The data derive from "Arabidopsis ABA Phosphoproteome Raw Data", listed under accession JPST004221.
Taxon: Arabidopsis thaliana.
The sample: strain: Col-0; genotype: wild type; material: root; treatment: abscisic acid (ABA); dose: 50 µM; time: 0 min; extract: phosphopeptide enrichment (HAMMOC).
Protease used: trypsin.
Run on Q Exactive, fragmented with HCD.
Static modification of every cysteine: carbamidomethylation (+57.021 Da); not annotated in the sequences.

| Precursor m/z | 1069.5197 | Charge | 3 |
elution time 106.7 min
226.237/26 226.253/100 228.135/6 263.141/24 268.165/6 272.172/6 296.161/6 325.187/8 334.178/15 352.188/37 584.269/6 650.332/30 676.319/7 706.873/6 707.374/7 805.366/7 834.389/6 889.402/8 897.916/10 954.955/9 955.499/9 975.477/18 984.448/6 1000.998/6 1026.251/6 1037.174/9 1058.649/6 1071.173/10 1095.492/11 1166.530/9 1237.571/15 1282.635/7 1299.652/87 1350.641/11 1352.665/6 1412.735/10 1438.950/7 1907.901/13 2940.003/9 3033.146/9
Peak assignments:
mz,ion
1299.652,y11
650.332,y11(2+)
975.477,y8
1237.571,b11
334.178,int(YLG)
1907.901,b17
1350.641,b12
1095.492,b9
897.916,b16(2+)
1412.735,y12
1166.530,b10
325.187,int(IPN)
889.402,b16-NH3(2+)
676.319,b5
1282.635,y11-NH3
707.374,y12(2+) iso1
228.135,int(IN)
706.873,y12(2+)
Candidate: N[Deamidated]HFYLGAYQAAINNSEIPNLSQEDIVER
Probability correct: 80%
Runners-up: another sequence or form, probability 20%
Neutral mass: 3205.537 Da